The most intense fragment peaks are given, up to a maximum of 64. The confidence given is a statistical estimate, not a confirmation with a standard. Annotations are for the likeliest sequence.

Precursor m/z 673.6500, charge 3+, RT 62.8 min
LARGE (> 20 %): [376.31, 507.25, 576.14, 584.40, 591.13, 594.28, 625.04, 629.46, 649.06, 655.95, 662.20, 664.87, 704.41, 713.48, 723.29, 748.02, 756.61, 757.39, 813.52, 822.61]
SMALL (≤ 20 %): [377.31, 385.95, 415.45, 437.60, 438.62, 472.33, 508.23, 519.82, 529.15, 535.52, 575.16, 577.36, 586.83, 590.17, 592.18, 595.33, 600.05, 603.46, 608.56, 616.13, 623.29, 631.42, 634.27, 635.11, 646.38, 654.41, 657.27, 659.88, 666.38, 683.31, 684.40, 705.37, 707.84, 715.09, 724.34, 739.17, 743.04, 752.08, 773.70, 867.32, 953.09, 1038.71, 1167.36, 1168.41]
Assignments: {"y1": 376.31, "b9++": 649.06, "b12-H2O++": 813.52, "b11-H2O++": 748.02, "y3": 594.28, "y2": 507.25, "b8++": 584.40, "b12++": 822.61, "b10++": 713.48, "y4": 723.29, "b10-H2O++": 704.41, "b9-H3PO4++": 600.05, "y3 iso1": 595.33, "y1 iso1": 377.31, "b4-H3PO4": 654.41, "b8": 1167.36, "y2 iso1": 508.23, "b8 iso1": 1168.41, "b5": 867.32, "y9++": 634.27, "b7++": 519.82, "y4 iso1": 724.34, "b2": 472.33, "b11-H3PO4++": 707.84, "b4": 752.08, "b8-H3PO4++": 535.52, "b8-H2O++": 575.16}
Match: [TMT6plex]-LES[Phospho]IDGNEEESMK[TMT6plex], probability 0.99
Modifications: a TMT 6/10/11-plex tag on the N-terminus, phosphorylation on S3 and a TMT 6/10/11-plex tag on K13
Intensity explained: 54%
Species: Homo sapiens
Observed mass: 2017.928 Da

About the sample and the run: Species of origin: Homo sapiens. Sample conditions: strain: HEK293T; material: cells; extract: phosphopeptide enrichment (Fe-NTA); fraction: 2. The peptides result from digestion with trypsin. Precursors were fragmented using CID; instrument: Orbitrap Fusion Lumos. Fragment masses are of low resolution, good to about 0.5 m/z.